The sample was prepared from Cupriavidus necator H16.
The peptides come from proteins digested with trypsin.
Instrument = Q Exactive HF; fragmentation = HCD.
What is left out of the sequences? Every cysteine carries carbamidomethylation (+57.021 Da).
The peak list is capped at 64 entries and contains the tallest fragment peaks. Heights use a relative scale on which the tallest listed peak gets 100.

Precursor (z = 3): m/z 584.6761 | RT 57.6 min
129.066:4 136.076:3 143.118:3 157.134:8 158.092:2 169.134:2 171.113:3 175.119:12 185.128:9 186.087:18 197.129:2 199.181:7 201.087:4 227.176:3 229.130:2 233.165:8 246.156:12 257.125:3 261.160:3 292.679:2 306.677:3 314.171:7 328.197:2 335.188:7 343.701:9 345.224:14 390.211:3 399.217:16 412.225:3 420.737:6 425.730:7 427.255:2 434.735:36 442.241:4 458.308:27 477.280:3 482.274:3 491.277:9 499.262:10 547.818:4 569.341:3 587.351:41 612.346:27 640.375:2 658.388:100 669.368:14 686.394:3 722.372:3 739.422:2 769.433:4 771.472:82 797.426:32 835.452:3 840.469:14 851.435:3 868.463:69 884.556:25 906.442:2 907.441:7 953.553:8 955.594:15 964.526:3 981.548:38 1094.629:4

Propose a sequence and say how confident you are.
RVGEGLGQALLAELVAR
Probability correct: 0.99

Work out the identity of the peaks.
143.118 internal-GL-CO
157.134 internal-AL-CO
158.092 y1-NH3
171.113 internal-GL
175.119 y1
185.128 internal-AL
186.087 internal-GQ
199.181 internal-LL-CO
201.087 internal-AE
227.176 internal-LL
229.130 y2-NH3
246.156 y2
257.125 internal-GQA
306.677 b6(2+)
314.171 internal-LAE
328.197 y3-NH3
335.188 b7(2+)
345.224 y3
390.211 b8-H2O(2+)
399.217 b8(2+)
425.730 b9-H2O(2+)
427.255 internal-LLAE
434.735 b9(2+)
442.241 b4
458.308 y4
482.274 b10-H2O(2+)
491.277 b10(2+)
499.262 b5
547.818 b11(2+)
569.341 y5-H2O
587.351 y5
612.346 b6
640.375 y6-H2O
658.388 y6
669.368 b7
769.433 a8
771.472 y7
797.426 b8
840.469 a9
851.435 b9-NH3
868.463 b9
884.556 y8
953.553 a10
955.594 y9
964.526 b10-NH3
981.548 b10
1094.629 b11

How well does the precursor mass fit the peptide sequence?
Theory gives m/z 584.6757; the error is then +0.6 ppm.

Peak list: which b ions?
b4, b5, b6, b7, b8, b9, b10 and b11.

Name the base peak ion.
Assignment for m/z 658.388: y6, i.e. the last 6 residues (AELVAR), charge 1+.

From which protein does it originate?
N-acetyltransferase family protein (pat, Q0K5S7), residues 109 to 125.